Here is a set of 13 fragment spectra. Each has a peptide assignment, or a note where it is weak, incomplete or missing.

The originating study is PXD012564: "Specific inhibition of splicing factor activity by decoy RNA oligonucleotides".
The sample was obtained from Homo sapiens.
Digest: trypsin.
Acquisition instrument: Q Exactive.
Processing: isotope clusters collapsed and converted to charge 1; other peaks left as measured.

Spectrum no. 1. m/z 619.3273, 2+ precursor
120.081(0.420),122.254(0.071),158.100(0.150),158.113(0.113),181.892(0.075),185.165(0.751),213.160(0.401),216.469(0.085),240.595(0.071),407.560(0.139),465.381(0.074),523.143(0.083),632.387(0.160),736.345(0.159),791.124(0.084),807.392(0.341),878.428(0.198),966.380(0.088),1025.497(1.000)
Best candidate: IVFAAGNFWGR - probable, 90%
Fragment matches:
120.081(0.420) imm. F,122.254(0.071) n/a,158.100(0.150) n/a,158.113(0.113) n/a,181.892(0.075) n/a,185.165(0.751) a2,213.160(0.401) b2,216.469(0.085) n/a,240.595(0.071) n/a,407.560(0.139) n/a,465.381(0.074) n/a,523.143(0.083) n/a,632.387(0.160) n/a,736.345(0.159) n/a,791.124(0.084) n/a,807.392(0.341) y7,878.428(0.198) y8,966.380(0.088) n/a,1025.497(1.000) y9

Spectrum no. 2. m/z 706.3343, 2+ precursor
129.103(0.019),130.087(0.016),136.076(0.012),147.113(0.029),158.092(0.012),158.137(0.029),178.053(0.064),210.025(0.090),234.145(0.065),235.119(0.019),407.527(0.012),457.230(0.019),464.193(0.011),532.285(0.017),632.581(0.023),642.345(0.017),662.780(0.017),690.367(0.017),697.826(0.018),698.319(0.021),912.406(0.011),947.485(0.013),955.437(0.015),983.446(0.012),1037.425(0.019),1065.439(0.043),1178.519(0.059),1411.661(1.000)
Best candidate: NWRPYC(+57.02)GMLSK - probable, 90%
Fragment matches:
129.103(0.019) y1-H2O,130.087(0.016) y1-NH3,136.076(0.012) imm. Y,147.113(0.029) y1,158.092(0.012) n/a,158.137(0.029) n/a,178.053(0.064) n/a,210.025(0.090) n/a,234.145(0.065) y2,235.119(0.019) n/a,407.527(0.012) n/a,457.230(0.019) b3,464.193(0.011) n/a,532.285(0.017) n/a,632.581(0.023) n/a,642.345(0.017) n/a,662.780(0.017) n/a,690.367(0.017) n/a,697.826(0.018) prec-NH3 2+,698.319(0.021) n/a,912.406(0.011) n/a,947.485(0.013) n/a,955.437(0.015) y8,983.446(0.012) n/a,1037.425(0.019) n/a,1065.439(0.043) b8,1178.519(0.059) b9,1411.661(1.000) prec

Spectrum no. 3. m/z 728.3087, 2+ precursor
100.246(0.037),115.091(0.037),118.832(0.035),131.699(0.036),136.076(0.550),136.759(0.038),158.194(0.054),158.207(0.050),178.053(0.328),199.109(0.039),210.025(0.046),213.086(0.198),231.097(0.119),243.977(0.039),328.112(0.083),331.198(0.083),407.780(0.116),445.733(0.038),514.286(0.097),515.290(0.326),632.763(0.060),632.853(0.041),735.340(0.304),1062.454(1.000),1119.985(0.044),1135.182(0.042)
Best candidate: ETYPDDPC(+57.02)FPSK - probable, 90%
Fragment matches:
100.246(0.037) n/a,115.091(0.037) n/a,118.832(0.035) n/a,131.699(0.036) n/a,136.076(0.550) imm. Y,136.759(0.038) n/a,158.194(0.054) n/a,158.207(0.050) n/a,178.053(0.328) n/a,199.109(0.039) n/a,210.025(0.046) n/a,213.086(0.198) b2-H2O,231.097(0.119) b2,243.977(0.039) n/a,328.112(0.083) int. PDD,331.198(0.083) y3,407.780(0.116) n/a,445.733(0.038) n/a,514.286(0.097) n/a,515.290(0.326) n/a,632.763(0.060) n/a,632.853(0.041) n/a,735.340(0.304) y6,1062.454(1.000) y9,1119.985(0.044) n/a,1135.182(0.042) n/a

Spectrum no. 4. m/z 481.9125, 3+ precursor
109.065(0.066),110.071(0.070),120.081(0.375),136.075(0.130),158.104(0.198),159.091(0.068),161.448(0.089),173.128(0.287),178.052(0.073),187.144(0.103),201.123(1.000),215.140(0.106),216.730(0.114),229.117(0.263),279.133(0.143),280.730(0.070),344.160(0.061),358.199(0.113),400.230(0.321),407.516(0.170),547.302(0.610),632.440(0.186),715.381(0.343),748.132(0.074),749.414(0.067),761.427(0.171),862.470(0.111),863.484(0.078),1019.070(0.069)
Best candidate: DIEVASNPAFPQR - probable, 90%
Fragment matches:
109.065(0.066) n/a,110.071(0.070) n/a,120.081(0.375) imm. F,136.075(0.130) n/a,158.104(0.198) n/a,159.091(0.068) n/a,161.448(0.089) n/a,173.128(0.287) n/a,178.052(0.073) n/a,187.144(0.103) n/a,201.123(1.000) a2,215.140(0.106) n/a,216.730(0.114) n/a,229.117(0.263) b2,279.133(0.143) n/a,280.730(0.070) n/a,344.160(0.061) n/a,358.199(0.113) y6 2+,400.230(0.321) y3,407.516(0.170) n/a,547.302(0.610) y4,632.440(0.186) n/a,715.381(0.343) y6,748.132(0.074) n/a,749.414(0.067) n/a,761.427(0.171) n/a,862.470(0.111) n/a,863.484(0.078) n/a,1019.070(0.069) n/a

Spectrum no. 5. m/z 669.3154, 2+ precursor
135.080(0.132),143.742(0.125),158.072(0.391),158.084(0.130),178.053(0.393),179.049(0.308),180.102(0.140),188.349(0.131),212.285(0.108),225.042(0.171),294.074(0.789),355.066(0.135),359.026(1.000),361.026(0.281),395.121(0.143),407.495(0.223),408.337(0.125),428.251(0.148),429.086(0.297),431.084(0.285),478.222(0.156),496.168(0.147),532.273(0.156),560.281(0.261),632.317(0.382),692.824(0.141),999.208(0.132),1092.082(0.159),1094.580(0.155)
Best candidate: IQELSATVTTDC(+57.02) - probable, 90%
Fragment matches:
135.080(0.132) n/a,143.742(0.125) n/a,158.072(0.391) n/a,158.084(0.130) n/a,178.053(0.393) n/a,179.049(0.308) y1,180.102(0.140) n/a,188.349(0.131) n/a,212.285(0.108) n/a,225.042(0.171) n/a,294.074(0.789) y2,355.066(0.135) n/a,359.026(1.000) n/a,361.026(0.281) n/a,395.121(0.143) y3,407.495(0.223) n/a,408.337(0.125) n/a,428.251(0.148) n/a,429.086(0.297) n/a,431.084(0.285) n/a,478.222(0.156) n/a,496.168(0.147) y4,532.273(0.156) n/a,560.281(0.261) n/a,632.317(0.382) n/a,692.824(0.141) n/a,999.208(0.132) n/a,1092.082(0.159) n/a,1094.580(0.155) n/a

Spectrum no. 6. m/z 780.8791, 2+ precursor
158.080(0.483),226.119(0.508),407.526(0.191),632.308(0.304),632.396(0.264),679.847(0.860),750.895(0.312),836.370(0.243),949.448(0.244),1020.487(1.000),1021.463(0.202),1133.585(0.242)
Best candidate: SDPQIAIC(+57.02)LDC(+57.02)LR - probable, 90%
Fragment matches:
158.080(0.483) n/a,226.119(0.508) int. PQ,407.526(0.191) n/a,632.308(0.304) n/a,632.396(0.264) n/a,679.847(0.860) y11 2+,750.895(0.312) n/a,836.370(0.243) y6,949.448(0.244) y7,1020.487(1.000) y8,1021.463(0.202) n/a,1133.585(0.242) y9

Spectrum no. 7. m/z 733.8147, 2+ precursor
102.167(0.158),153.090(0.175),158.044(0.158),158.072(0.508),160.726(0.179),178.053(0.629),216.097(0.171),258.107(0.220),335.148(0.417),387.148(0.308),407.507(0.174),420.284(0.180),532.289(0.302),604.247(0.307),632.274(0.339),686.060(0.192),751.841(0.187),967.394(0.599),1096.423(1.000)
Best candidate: GEALEDFTGPDC(+57.02)R - probable, 90%
Fragment matches:
102.167(0.158) n/a,153.090(0.175) n/a,158.044(0.158) n/a,158.072(0.508) n/a,160.726(0.179) n/a,178.053(0.629) n/a,216.097(0.171) n/a,258.107(0.220) b3,335.148(0.417) y2,387.148(0.308) n/a,407.507(0.174) n/a,420.284(0.180) n/a,532.289(0.302) n/a,604.247(0.307) y5,632.274(0.339) n/a,686.060(0.192) n/a,751.841(0.187) n/a,967.394(0.599) y8,1096.423(1.000) y9

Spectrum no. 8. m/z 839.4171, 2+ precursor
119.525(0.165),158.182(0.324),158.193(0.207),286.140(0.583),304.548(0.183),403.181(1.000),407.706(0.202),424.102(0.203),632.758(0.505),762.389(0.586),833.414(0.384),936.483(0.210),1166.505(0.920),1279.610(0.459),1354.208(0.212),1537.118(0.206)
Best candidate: ADVILSDMAPNATGFR - probable, 90%
Fragment matches:
119.525(0.165) n/a,158.182(0.324) n/a,158.193(0.207) n/a,286.140(0.583) b3,304.548(0.183) n/a,403.181(1.000) n/a,407.706(0.202) n/a,424.102(0.203) n/a,632.758(0.505) n/a,762.389(0.586) y7,833.414(0.384) n/a,936.483(0.210) n/a,1166.505(0.920) n/a,1279.610(0.459) y12,1354.208(0.212) n/a,1537.118(0.206) n/a

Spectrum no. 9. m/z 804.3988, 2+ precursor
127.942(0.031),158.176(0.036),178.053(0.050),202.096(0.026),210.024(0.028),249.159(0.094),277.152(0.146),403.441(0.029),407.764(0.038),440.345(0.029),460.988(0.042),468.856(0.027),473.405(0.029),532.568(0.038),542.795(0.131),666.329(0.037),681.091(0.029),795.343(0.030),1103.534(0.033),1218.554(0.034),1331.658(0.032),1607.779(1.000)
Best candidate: YLLDRDDPSDALSK - possible, 60%; or something unlisted - possible, 40%
Fragment matches:
127.942(0.031) n/a,158.176(0.036) n/a,178.053(0.050) n/a,202.096(0.026) n/a,210.024(0.028) n/a,249.159(0.094) a2,277.152(0.146) b2,403.441(0.029) n/a,407.764(0.038) n/a,440.345(0.029) n/a,460.988(0.042) n/a,468.856(0.027) n/a,473.405(0.029) n/a,532.568(0.038) n/a,542.795(0.131) n/a,666.329(0.037) y12 2+,681.091(0.029) n/a,795.343(0.030) n/a,1103.534(0.033) y10,1218.554(0.034) y11,1331.658(0.032) y12,1607.779(1.000) n/a

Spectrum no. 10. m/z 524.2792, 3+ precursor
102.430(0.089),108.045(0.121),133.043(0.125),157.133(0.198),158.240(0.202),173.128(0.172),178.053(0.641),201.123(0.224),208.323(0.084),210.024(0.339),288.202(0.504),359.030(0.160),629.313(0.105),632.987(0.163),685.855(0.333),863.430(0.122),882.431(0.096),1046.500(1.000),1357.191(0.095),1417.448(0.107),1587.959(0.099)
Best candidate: VTLVFEHVDQDLR - probable, 90%
Fragment matches:
102.430(0.089) n/a,108.045(0.121) n/a,133.043(0.125) n/a,157.133(0.198) n/a,158.240(0.202) n/a,173.128(0.172) a2,178.053(0.641) n/a,201.123(0.224) b2,208.323(0.084) n/a,210.024(0.339) n/a,288.202(0.504) y2,359.030(0.160) n/a,629.313(0.105) y10 2+,632.987(0.163) n/a,685.855(0.333) y11 2+,863.430(0.122) n/a,882.431(0.096) n/a,1046.500(1.000) n/a,1357.191(0.095) n/a,1417.448(0.107) n/a,1587.959(0.099) n/a

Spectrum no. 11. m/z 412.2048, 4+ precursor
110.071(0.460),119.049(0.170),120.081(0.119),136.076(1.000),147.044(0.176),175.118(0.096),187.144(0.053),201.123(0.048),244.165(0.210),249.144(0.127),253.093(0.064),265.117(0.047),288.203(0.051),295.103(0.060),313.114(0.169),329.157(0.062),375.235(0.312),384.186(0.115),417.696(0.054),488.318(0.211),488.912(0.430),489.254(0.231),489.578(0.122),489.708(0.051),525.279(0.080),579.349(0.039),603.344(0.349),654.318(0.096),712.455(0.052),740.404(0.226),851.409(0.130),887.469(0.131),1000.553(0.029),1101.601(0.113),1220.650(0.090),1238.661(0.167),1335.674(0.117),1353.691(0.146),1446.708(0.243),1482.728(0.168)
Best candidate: YEDHTIFHDISLR - confident, 99%
Fragment matches:
110.071(0.460) imm. H,119.049(0.170) n/a,120.081(0.119) imm. F,136.076(1.000) imm. Y,147.044(0.176) n/a,175.118(0.096) y1,187.144(0.053) n/a,201.123(0.048) int. IS,244.165(0.210) n/a,249.144(0.127) n/a,253.093(0.064) int. DH,265.117(0.047) a2,288.203(0.051) y2,295.103(0.060) n/a,313.114(0.169) n/a,329.157(0.062) n/a,375.235(0.312) y3,384.186(0.115) n/a,417.696(0.054) n/a,488.318(0.211) y4,488.912(0.430) n/a,489.254(0.231) n/a,489.578(0.122) n/a,489.708(0.051) n/a,525.279(0.080) n/a,579.349(0.039) n/a,603.344(0.349) y5,654.318(0.096) n/a,712.455(0.052) n/a,740.404(0.226) y6,851.409(0.130) n/a,887.469(0.131) y7,1000.553(0.029) y8,1101.601(0.113) y9,1220.650(0.090) y10-H2O,1238.661(0.167) y10,1335.674(0.117) y11-H2O,1353.691(0.146) y11,1446.708(0.243) n/a,1482.728(0.168) y12

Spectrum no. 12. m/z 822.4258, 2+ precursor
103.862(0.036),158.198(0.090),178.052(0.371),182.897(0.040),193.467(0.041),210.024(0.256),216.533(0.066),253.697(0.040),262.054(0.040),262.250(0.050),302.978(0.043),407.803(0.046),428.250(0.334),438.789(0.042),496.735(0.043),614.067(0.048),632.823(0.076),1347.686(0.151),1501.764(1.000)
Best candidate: AAPGPGPSTFSFVPPSK - possible, 60%; or something unlisted - possible, 40%
Fragment matches:
103.862(0.036) n/a,158.198(0.090) n/a,178.052(0.371) n/a,182.897(0.040) n/a,193.467(0.041) n/a,210.024(0.256) n/a,216.533(0.066) n/a,253.697(0.040) n/a,262.054(0.040) n/a,262.250(0.050) n/a,302.978(0.043) n/a,407.803(0.046) n/a,428.250(0.334) y4,438.789(0.042) n/a,496.735(0.043) n/a,614.067(0.048) n/a,632.823(0.076) n/a,1347.686(0.151) y13,1501.764(1.000) y15

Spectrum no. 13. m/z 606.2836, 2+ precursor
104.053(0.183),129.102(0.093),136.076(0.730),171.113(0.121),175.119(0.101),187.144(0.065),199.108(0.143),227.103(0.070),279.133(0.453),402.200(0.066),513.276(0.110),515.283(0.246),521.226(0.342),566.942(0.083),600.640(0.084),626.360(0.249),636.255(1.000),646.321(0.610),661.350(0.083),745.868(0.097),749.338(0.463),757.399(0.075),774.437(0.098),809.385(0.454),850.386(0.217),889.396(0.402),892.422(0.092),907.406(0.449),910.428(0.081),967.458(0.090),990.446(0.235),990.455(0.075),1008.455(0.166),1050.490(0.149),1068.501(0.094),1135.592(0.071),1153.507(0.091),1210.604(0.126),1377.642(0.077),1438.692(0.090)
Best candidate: TLNC(+57.02)M(+15.99)IGQMK - unlikely, 35%; or TLNC(+57.02)MIGQM(+15.99)K - unlikely, 20%; or something unlisted - possible, 45%
Localization is not certain.
Fragment matches (first sequence):
104.053(0.183) imm. M,129.102(0.093) y1-H2O,136.076(0.730) n/a,171.113(0.121) n/a,175.119(0.101) n/a,187.144(0.065) a2,199.108(0.143) n/a,227.103(0.070) n/a,279.133(0.453) n/a,402.200(0.066) n/a,513.276(0.110) n/a,515.283(0.246) n/a,521.226(0.342) n/a,566.942(0.083) n/a,600.640(0.084) n/a,626.360(0.249) n/a,636.255(1.000) b5,646.321(0.610) n/a,661.350(0.083) n/a,745.868(0.097) n/a,749.338(0.463) b6,757.399(0.075) n/a,774.437(0.098) n/a,809.385(0.454) n/a,850.386(0.217) n/a,889.396(0.402) n/a,892.422(0.092) n/a,907.406(0.449) n/a,910.428(0.081) n/a,967.458(0.090) n/a,990.446(0.235) n/a,990.455(0.075) n/a,1008.455(0.166) n/a,1050.490(0.149) n/a,1068.501(0.094) n/a,1135.592(0.071) n/a,1153.507(0.091) n/a,1210.604(0.126) n/a,1377.642(0.077) n/a,1438.692(0.090) n/a